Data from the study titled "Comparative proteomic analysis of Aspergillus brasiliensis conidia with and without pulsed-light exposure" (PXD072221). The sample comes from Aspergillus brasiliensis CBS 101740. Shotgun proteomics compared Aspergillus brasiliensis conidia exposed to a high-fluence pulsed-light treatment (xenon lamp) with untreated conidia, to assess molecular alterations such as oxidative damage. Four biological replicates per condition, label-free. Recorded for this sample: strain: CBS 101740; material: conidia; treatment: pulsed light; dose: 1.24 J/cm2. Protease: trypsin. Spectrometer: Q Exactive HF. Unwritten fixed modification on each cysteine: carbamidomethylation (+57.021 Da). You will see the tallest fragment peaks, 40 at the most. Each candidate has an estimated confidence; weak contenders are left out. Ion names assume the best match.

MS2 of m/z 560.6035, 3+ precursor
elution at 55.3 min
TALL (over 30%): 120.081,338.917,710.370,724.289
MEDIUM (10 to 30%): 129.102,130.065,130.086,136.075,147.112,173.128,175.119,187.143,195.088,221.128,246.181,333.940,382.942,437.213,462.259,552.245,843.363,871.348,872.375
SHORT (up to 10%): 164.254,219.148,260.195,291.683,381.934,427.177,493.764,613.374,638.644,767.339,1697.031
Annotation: 147.112: y1 +K | 246.181: y2 +V | 462.259: y4 +SE | 710.370: y6 +TF | 195.088: b2 +HG | 437.213: b4 +LE | 552.245: b5 +D | 724.289: b7 +GD | 871.348: b8 +F | 767.339: b14++ | 129.102: y1-H2O | 130.086: y1-NH3 | 427.177: b8-H2O++ | 843.363: a8 | 120.081: immonium F
Putative IDs:
1. HGLEDGDFVTFSEVK, high, 99%
PTMs: none
Molecular formula: C75H110N18O26
Calculated monoisotopic mass: 1678.7839 Da
Explained intensity: 57%
Protein: Glutathione S-transferase omega-like 2 (ASPBRDRAFT_59296, A0A1L9U5A7)
Measured neutral mass: 1678.789 Da
Order taken from the database: H1-G2, L3-E4, G6-D7, T10-F11, S12-E13